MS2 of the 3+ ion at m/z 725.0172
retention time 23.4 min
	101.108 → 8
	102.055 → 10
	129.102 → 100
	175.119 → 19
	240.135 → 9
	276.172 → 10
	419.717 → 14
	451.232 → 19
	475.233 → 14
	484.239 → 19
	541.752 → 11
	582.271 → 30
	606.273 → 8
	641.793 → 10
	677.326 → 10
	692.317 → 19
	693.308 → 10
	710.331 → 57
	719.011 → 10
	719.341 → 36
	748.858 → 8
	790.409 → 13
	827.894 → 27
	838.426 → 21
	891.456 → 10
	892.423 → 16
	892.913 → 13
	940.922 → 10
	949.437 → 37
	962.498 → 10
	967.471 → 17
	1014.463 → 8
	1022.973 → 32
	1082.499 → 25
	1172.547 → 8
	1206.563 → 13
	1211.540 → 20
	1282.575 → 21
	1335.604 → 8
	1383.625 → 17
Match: KFNEGTLTAEDEKQMFER
Match probability: 0.99
Other candidates: none
Elemental formula: C93H145N25O33S
Monoisotopic mass: 2172.0157 Da
Share of listed intensity explained: 81%
Cleavages seen: 14 of 17
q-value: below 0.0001
Species: Methanococcus maripaludis
Precursor neutral mass: 2172.030 Da
Assignments:
710.33 → y5
949.44 → y16^2
719.34 → prec-NH3^3
1022.97 → y17^2
582.27 → y4
827.89 → y14^2
1082.50 → y8
1282.58 → y10
838.43 → y6
1211.54 → y9
692.32 → y11^2
484.24 → y7^2
451.23 → y3
175.12 → y1
1383.63 → y11
967.47 → y7
475.23 → y7-H2O^2
419.72 → y6^2
1206.56 → b11
790.41 → b7
541.75 → y8^2
940.92 → y16-NH3^2
719.01 → prec-H2O^3
641.79 → y10^2
962.50 → b9
677.33 → b6
102.06 → imm E
693.31 → y5-NH3
276.17 → b2
891.46 → b8
748.86 → y12^2
1335.60 → b12
1014.46 → y17-NH3^2
101.11 → a1
606.27 → y9^2

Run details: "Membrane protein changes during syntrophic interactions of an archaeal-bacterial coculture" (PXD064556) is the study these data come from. Species in the dataset: Nitratidesulfovibrio vulgaris str. Hildenborough and Methanococcus maripaludis S2. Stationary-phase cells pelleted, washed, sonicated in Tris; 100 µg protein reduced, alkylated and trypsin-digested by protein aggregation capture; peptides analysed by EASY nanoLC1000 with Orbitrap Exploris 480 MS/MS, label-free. Conditions of this sample: treatment: monoculture; material: whole cells; medium: CCMA medium, anaerobic, 37 °C; time: stationary phase. Digestion: trypsin. Instrument: Orbitrap Exploris 480, HCD.